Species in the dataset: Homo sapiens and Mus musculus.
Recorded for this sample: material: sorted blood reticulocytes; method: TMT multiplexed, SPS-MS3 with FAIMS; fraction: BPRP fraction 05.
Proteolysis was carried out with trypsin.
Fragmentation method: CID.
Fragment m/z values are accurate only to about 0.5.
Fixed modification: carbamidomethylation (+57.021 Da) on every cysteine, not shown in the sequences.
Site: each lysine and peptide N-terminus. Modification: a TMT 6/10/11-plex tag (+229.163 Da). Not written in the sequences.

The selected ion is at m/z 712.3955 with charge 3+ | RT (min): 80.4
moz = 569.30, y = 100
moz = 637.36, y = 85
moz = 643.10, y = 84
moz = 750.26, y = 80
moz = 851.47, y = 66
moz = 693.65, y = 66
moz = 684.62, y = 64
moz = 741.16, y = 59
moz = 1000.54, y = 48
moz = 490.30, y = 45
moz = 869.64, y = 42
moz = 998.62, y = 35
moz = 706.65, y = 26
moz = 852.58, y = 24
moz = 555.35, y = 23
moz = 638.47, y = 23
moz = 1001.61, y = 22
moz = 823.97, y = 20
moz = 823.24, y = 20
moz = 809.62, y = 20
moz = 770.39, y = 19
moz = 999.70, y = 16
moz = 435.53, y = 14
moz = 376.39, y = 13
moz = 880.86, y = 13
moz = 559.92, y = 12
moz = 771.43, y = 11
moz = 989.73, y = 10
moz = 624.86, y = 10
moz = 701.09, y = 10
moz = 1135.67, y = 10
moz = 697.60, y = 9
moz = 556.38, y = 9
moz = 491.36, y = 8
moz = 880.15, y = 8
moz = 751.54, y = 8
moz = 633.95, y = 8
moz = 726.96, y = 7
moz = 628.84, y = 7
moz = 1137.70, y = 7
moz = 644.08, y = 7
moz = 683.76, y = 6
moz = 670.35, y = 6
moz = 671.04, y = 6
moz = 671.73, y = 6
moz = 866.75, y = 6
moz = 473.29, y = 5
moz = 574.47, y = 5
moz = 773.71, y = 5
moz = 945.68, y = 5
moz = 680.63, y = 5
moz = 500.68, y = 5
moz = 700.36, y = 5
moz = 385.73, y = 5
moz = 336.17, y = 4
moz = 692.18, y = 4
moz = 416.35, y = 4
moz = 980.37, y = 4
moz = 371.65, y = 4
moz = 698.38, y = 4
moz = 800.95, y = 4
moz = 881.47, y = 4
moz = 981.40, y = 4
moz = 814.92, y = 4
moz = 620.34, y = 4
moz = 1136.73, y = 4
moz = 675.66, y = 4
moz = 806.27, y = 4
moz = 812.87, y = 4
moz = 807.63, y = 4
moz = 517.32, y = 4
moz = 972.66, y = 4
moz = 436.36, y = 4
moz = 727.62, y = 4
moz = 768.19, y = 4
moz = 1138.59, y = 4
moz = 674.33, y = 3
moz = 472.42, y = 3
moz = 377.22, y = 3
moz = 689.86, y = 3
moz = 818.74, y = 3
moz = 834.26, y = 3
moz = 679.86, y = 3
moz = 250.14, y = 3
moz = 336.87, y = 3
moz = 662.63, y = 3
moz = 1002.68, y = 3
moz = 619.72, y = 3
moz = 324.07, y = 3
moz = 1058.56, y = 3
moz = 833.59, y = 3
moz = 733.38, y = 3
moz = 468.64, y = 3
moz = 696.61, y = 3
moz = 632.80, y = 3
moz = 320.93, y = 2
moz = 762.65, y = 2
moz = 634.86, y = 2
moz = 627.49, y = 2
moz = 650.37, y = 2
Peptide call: GETGPVVMHFTLFNK
Probability correct: 0.99
Alternatives: n/a
Modifications: only the fixed ones | Precursor mass error: -0.2 ppm | Intensity explained: 70% | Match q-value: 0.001 | Taxon: Mus musculus | Measured neutral mass: 2134.165 Da | Order not fixed by the main ion series: G1-T3, G4-V6
Peaks accounted for: y1 = 376.39, y1 iso1 = 377.22, b7^2+ = 435.53, y2-17 = 473.29, y2 = 490.30, y2 iso1 = 491.36, b3 = 517.32, b9^2+ = 569.30, y3-17 = 620.34, y8-18^2+ = 624.86, y3 = 637.36, y3 iso1 = 638.47, b10^2+ = 643.10, b11-18^2+ = 684.62, b11^2+ = 693.65, p-18^3+ = 706.65, b12-18^2+ = 741.16, b12^2+ or y4 = 750.26, b6 = 770.39, b6 iso1 = 771.43, b13^2+ = 823.24, y5 = 851.47, y5 iso1 = 852.58, b14^2+ = 880.86, y6 = 998.62, y6 iso1 = 999.70, b8 = 1000.54, b8 iso1 = 1001.61, y7 = 1135.67, y7 iso1 = 1136.73